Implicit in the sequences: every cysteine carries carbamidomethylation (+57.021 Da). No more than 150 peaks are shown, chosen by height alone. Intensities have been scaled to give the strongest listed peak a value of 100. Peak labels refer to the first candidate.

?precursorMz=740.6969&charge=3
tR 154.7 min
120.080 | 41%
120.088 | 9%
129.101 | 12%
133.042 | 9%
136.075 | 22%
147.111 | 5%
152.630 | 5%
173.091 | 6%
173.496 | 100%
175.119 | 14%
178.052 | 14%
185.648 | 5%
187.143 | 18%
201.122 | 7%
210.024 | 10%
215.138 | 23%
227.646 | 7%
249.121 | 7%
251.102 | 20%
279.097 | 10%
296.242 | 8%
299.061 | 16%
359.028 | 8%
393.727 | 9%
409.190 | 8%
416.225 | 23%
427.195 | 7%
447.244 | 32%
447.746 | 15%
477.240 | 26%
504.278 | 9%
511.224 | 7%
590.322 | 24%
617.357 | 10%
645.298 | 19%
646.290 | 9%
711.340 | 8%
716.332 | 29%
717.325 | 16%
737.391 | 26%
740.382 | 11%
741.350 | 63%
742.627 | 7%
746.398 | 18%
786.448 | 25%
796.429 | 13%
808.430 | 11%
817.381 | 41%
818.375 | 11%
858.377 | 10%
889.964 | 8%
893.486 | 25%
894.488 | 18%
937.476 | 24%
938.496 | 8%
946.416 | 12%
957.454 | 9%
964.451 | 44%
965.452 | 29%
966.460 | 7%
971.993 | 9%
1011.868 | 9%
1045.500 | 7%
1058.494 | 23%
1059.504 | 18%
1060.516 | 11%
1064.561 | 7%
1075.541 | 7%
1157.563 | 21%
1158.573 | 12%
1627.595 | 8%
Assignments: 175.119 (y1 +R) | 416.225 (y4 +SGP) | 645.298 (y6 +ND) | 716.332 (y7 +A) | 817.381 (y8 +T) | 409.190 (y8²⁺) | 964.451 (y9 +F) | 201.122 (b2 +IS) | 711.340 (b6) | 1058.494 (b9 +FAE) | 1157.563 (b10 +V) | 1045.500 (y10-H2O) | 120.080 (imm. F) | 965.452 (y9 M+1) | 966.460 (y9 M+2) | 1059.504 (b9 M+1) | 1060.516 (b9 M+2) | 1158.573 (b10 M+1)
Proposed peptide: ISPFHEFAEVVFTANDSGPR
ID confidence: 99%
Calculated mass: 2219.0647 Da
Precursor mass error: +1.9 ppm
Matched intensity: 31%
Cleavages seen: 10 of 19
Organism: Bos taurus
Measured neutral mass: 2219.069 Da
Cleavage: one end was not made by the enzyme
Order not shown by the fragments: I1-S2, P3-E6, F7-E9, N15-D16, S17-P19

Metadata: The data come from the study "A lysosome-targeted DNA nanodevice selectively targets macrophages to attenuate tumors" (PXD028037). Sample from Mus musculus. Proteolysis: trypsin. MS instrument: Orbitrap Fusion Lumos | fragmentation: HCD.